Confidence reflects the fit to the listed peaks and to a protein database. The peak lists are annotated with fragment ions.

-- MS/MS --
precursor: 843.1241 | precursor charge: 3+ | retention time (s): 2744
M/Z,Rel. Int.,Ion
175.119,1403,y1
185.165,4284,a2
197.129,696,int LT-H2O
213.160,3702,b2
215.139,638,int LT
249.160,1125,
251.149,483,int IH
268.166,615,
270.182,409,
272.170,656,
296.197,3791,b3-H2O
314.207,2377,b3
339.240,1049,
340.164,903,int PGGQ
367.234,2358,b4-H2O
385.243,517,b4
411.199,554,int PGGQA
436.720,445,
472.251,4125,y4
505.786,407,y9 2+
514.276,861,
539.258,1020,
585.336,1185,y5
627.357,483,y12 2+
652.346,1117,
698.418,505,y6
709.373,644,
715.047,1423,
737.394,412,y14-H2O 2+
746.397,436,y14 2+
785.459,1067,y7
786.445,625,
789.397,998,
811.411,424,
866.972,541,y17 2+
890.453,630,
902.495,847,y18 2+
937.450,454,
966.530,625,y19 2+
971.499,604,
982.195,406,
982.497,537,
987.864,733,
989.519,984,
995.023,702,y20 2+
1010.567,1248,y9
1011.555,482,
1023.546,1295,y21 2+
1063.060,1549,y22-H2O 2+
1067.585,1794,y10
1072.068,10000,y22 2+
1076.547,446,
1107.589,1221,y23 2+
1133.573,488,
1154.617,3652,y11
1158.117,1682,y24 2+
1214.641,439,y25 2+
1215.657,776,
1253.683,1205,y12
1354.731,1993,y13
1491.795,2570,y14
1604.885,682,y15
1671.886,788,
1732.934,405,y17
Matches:
- VLTAPGGQAGAIHTVSGPQSLLPAER (confident)
Chemical formula: C110H183N33O35
Monoisotopic mass: 2526.3554 Da
Explained intensity: 77%
Bond coverage: 21 of 25
Protein match: NmrA-like domain-containing protein (FRAAL5520, Q0REF7)
Position in protein: 194-219
Species: Frankia alni

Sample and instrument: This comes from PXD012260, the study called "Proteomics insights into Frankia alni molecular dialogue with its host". The sample under study is from Frankia alni ACN14a. Sample conditions: strain: ACN14a. Proteolytic enzyme: trypsin. Instrument of acquisition: Q Exactive.